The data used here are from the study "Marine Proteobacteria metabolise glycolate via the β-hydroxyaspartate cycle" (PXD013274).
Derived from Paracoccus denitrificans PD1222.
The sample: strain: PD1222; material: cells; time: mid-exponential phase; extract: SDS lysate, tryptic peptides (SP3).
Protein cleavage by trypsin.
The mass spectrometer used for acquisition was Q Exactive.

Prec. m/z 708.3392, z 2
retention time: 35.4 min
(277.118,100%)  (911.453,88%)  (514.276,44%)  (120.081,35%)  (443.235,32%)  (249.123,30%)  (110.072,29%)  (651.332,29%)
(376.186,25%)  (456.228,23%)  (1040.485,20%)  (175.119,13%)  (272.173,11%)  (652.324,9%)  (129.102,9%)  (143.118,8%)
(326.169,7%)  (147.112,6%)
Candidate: FEVEPYHAPNGR (99%)
Modified residues: none
Chemical formula: C64H90N18O19
Mass error: +0.6 ppm
Explained intensity: 92%
Bond coverage: 7 of 11
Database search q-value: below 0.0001
Assignments:
| m/z | ion |
|---|---|
| 277.12 | b2 |
| 911.45 | y8 |
| 514.28 | y5 |
| 120.08 | imm(F) |
| 443.24 | y4 |
| 249.12 | a2 |
| 110.07 | imm(H) |
| 651.33 | y6 |
| 376.19 | b3 |
| 456.23 | y8²⁺ |
| 1040.49 | y9 |
| 175.12 | y1 |
| 326.17 | y6²⁺ |